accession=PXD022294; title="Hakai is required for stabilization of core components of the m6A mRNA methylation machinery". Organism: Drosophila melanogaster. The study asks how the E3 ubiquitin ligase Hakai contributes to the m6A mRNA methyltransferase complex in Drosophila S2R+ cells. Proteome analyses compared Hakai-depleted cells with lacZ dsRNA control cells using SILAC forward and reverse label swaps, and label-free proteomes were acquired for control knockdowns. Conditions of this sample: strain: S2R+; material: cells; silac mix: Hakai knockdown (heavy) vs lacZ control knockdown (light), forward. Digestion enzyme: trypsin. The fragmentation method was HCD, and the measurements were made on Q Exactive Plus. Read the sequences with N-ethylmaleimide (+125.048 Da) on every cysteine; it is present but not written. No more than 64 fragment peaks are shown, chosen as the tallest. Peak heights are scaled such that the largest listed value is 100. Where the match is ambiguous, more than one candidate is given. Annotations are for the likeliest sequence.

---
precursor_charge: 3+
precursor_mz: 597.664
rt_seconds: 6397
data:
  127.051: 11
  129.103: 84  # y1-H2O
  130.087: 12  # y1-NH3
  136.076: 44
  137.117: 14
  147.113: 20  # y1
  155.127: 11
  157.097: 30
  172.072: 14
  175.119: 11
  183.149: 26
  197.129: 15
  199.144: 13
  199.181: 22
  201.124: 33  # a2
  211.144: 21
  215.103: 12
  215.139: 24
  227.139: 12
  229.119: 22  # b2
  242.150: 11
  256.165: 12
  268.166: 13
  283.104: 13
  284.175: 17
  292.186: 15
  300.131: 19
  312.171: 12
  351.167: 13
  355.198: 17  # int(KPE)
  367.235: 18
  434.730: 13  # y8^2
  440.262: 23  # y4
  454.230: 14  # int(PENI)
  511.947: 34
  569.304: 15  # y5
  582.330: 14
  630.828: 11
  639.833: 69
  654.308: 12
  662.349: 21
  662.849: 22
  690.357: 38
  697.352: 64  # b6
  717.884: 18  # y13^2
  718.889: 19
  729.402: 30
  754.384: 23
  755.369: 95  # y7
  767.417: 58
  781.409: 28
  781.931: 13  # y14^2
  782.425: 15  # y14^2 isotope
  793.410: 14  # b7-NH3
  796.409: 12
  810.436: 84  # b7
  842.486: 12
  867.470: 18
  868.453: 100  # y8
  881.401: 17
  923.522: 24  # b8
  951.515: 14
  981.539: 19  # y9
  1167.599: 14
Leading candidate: DLKPENILLDAQ(+0.98)GHVK (firm)
Modified residues: deamidation on Q12; Elemental formula: C79H131N21O26; Monoisotopic mass: 1789.9574 Da; Backbone bonds with an ion: 9 of 15; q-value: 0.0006; Stretches of unproven order: D1-L2, P4-N6, D10-A11, G13-V15